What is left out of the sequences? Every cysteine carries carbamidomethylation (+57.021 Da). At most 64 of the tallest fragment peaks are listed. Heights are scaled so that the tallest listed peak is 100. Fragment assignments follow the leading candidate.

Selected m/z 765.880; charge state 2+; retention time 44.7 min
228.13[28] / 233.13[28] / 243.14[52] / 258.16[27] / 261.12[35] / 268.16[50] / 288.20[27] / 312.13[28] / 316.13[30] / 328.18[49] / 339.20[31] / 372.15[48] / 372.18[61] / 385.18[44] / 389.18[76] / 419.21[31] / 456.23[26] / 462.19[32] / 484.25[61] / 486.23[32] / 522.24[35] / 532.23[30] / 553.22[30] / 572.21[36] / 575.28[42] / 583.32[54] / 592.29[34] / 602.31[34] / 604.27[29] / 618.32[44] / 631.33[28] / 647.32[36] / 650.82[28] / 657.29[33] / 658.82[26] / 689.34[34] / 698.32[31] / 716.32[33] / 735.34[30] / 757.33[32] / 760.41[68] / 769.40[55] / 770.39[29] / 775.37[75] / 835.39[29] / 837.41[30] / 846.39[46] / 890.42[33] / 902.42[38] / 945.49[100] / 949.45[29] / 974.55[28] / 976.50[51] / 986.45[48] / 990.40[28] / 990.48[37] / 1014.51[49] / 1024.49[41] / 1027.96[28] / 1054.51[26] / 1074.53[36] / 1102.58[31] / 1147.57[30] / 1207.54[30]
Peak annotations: 945.49 (y8) | 760.41 (y6) | 328.18 (b3) | 1074.53 (y9) | 647.32 (y5) | 658.82 (y11 2+)
Candidate peptides:
#1 DVLEEGQINNFPR [90%]
Molecular formula: C66H103N19O23
Calculated mass: 1529.7474 Da
Intensity explained: 13%
Bond coverage: 6 of 12
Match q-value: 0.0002
Precursor neutral mass: 1529.745 Da
Order not fixed by the main ion series: D1-V2, G6-Q7, N9-R13

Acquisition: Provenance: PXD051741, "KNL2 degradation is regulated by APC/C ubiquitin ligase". In terms of species, the sample is from Arabidopsis thaliana. Recorded for this sample: extract: IgG bead affinity purification, in-gel tryptic digest. The protein sample was treated with trypsin for digestion. MS used: maXis.